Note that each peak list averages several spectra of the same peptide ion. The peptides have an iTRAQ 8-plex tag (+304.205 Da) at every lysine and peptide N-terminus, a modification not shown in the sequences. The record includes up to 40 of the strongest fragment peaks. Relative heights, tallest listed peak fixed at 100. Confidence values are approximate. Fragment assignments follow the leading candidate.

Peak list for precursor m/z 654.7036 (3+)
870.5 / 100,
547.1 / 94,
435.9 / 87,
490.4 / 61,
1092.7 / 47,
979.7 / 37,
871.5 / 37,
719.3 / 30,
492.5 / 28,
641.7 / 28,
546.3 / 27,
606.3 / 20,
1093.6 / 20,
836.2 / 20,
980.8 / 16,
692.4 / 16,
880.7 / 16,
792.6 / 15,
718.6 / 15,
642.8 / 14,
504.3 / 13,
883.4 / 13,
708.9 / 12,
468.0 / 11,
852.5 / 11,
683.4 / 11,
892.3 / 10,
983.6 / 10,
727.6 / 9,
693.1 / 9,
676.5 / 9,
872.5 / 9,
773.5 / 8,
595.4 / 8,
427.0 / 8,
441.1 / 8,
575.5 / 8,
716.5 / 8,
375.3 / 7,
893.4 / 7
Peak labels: 546.3 is y5 | 716.5 is y7 +GL | 773.5 is y8 +G | 870.5 is y9 +P | 435.9 is y9^2+ | 983.6 is y10 +L | 492.5 is y10^2+ | 880.7 is b5 | 441.1 is b5^2+ | 979.7 is b6 +V | 490.4 is b6^2+ | 1092.7 is b7 +L | 547.1 is b7^2+ | 595.4 is b8^2+ +P | 708.9 is b11^2+ +GGL | 871.5 is y9 13C | 980.8 is b6 13C | 1093.6 is b7 13C
Candidate: SFDLIVLPGGLN[+0.9840]GAQR [favoured]; SFDLIVLPGGLNGAQ[+0.9840]R [outside chance]
Positional isomers that this scan does not fully resolve.
Source protein: Protein DJ-1 homolog A (DJ1A, Q9FPF0)
Organism: Arabidopsis thaliana

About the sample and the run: The sample is from Arabidopsis thaliana. Tandem mass spectra were obtained by CID. Low-resolution MS/MS; allow 0.5 m/z on fragment masses.